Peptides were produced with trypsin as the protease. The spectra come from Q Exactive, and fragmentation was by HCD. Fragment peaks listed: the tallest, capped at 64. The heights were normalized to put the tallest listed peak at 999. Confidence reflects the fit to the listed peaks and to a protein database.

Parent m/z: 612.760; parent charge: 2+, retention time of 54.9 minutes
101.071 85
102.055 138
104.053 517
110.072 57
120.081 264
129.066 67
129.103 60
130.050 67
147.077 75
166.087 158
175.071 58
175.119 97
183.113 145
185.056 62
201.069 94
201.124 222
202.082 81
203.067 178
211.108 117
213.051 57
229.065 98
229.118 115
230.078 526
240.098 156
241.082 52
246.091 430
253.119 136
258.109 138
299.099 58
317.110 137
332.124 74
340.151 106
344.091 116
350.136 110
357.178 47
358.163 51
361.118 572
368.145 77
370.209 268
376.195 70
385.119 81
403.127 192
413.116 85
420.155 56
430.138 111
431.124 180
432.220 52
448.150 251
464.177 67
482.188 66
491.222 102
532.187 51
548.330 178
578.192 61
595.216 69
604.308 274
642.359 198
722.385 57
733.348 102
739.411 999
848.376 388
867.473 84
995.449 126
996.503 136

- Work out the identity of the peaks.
  y1 = 175.119, y3 = 376.195, y4 = 491.222, y5 = 604.308, y6 = 733.348, y7 = 848.376, y8 = 995.449, b2 = 230.078, b2-NH3 = 213.051, a2 = 202.082, int(DNS-H2O) = 299.099, int(DNS) = 317.110, int(DEL-H2O) = 340.151, int(DEL) = 358.163, E immonium = 102.055, F immonium = 120.081

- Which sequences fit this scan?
  DNFDELDNSR
Confidence: confident, 99%

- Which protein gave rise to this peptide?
  Tubulin gamma chain (tubg1, Q7ZVM5, Danio rerio), residues 416 to 425; it is shared, with other genes numbering 1.